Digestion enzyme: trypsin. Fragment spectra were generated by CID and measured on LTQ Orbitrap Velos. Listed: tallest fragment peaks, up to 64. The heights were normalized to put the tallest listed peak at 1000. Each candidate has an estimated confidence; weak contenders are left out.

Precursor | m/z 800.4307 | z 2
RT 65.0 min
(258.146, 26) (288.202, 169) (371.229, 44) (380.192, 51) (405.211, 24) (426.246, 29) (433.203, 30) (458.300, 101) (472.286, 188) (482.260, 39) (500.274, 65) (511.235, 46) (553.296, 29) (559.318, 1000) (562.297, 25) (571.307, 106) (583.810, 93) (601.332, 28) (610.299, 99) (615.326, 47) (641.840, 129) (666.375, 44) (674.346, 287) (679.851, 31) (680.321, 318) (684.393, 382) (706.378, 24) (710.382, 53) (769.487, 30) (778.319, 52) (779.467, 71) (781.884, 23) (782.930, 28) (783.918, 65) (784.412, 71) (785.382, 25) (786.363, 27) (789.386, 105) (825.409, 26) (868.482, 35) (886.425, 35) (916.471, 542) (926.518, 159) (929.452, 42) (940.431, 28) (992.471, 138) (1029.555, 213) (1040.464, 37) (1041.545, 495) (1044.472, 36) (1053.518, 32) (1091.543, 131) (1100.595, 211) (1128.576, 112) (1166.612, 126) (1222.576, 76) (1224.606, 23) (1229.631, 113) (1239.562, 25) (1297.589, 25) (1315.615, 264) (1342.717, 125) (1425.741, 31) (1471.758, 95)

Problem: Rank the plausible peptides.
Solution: KEIEAILEDSPSLR
Posterior probability: 99%

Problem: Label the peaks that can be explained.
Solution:
* 559.32 = y5
* 916.47 = y8
* 1041.55 = b9
* 684.39 = b6
* 674.35 = y6
* 1029.56 = y9
* 1100.60 = y10
* 472.29 = y4
* 288.20 = y2
* 926.52 = b8
* 1342.72 = y12
* 1229.63 = y11
* 1128.58 = b10
* 571.31 = b5
* 1471.76 = y13
* 779.47 = b7-H2O
* 500.27 = b4
* 615.33 = y11++
* 371.23 = b3
* 666.38 = b6-H2O
* 482.26 = b4-H2O
* 1425.74 = b13
* 553.30 = b5-H2O
* 786.36 = y7-NH3
* 258.15 = b2
* 785.38 = y7-H2O

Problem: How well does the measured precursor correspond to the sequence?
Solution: The computed m/z is 800.4331; the error is therefore -2.9 ppm.

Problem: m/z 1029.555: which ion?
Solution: That peak, m/z 1029.555, is y9: the last 9 residues (ILEDSPSLR), charge 1+.

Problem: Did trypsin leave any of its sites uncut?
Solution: Missed cleavages: 1; C-terminal to K1.

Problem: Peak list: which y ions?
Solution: y2, y4, y5, y6, y8, y9, y10, y11, y12 and y13.